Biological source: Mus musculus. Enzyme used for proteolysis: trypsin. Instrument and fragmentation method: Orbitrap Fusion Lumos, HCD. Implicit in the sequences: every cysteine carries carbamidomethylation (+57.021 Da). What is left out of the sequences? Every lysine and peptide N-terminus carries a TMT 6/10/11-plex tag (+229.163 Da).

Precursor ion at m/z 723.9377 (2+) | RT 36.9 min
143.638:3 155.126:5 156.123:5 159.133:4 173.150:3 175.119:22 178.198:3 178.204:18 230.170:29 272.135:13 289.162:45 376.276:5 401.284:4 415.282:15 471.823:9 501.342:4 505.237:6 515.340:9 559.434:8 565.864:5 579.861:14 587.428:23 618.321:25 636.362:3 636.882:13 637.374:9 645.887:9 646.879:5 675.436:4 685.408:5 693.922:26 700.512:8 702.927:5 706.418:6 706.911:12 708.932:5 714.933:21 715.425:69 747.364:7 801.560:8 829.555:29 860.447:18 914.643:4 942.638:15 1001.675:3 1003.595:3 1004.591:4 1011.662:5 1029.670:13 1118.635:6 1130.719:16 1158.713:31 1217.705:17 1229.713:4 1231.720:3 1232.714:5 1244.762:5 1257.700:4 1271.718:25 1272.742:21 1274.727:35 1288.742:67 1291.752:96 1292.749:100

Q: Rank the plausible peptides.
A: KLELSENR (99%)

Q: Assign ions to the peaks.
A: 715.425: precursor-NH3^2+, 289.162: y2, 1158.713: b6, 829.555: b3, 230.170: intact tag, 618.321: y5, 587.428: b1, 175.119: y1, 714.933: precursor-H2O^2+, 860.447: y7, 1130.719: a6, 942.638: b4, 579.861: b6^2+, 272.135: y2-NH3, 1029.670: b5, 636.882: b7^2+, 515.340: b5^2+, 471.823: b4^2+, 801.560: a3, 559.434: a1, 700.512: b2, 747.364: y6, 505.237: y4, 1011.662: b5-H2O, 914.643: a4, 1001.675: a5

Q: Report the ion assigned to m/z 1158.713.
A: The annotation at m/z 1158.713 is b6, which stands for the first 6 residues (KLELSE), charge 1+.

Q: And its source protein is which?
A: Acidic leucine-rich nuclear phosphoprotein 32 family member A (Anp32a, O35381), residues 68 to 75 (shared; other genes: 2).

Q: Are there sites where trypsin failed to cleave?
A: Cleavage was missed after K1, for a total of 1.

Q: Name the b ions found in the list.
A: b1, b2, b3, b4, b5, b6 and b7.